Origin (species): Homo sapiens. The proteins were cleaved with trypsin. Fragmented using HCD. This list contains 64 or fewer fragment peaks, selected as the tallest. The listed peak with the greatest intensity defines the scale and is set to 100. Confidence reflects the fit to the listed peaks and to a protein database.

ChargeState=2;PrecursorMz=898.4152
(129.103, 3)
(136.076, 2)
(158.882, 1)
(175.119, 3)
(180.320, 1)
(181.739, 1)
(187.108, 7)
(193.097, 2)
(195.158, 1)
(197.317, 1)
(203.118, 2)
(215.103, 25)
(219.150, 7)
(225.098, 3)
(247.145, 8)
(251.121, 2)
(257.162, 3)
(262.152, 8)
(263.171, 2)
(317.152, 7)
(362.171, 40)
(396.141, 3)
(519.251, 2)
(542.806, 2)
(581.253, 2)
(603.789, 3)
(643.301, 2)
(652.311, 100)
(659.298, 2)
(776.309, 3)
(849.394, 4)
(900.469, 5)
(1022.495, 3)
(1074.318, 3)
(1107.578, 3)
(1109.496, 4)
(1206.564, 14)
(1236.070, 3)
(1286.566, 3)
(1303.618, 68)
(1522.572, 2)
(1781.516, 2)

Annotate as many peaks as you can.
| m/z | ion |
|---|---|
| 175.12 | y1 +R |
| 262.15 | y2 +S |
| 519.25 | y4 +QE |
| 1109.50 | y10 |
| 1206.56 | y11 +P |
| 603.79 | y11^2 |
| 1303.62 | y12 +P |
| 652.31 | y12^2 |
| 215.10 | b2 +DV |
| 362.17 | b3 +F |
| 643.30 | y12-H2O^2 |
| 187.11 | a2 |
| 219.15 | internal VF-CO |
| 247.15 | internal VF |

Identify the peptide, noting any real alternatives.
#1 DVFMPPSSSSELQESR: secure

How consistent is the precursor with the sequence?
+3.6 ppm, based on a calculated m/z of 898.4120.

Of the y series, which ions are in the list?
y1, y2, y4, y10, y11 and y12.

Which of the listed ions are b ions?
b2 and b3.

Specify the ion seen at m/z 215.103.
m/z 215.103 is due to b2, that is, the first 2 residues (DV), charge 1+.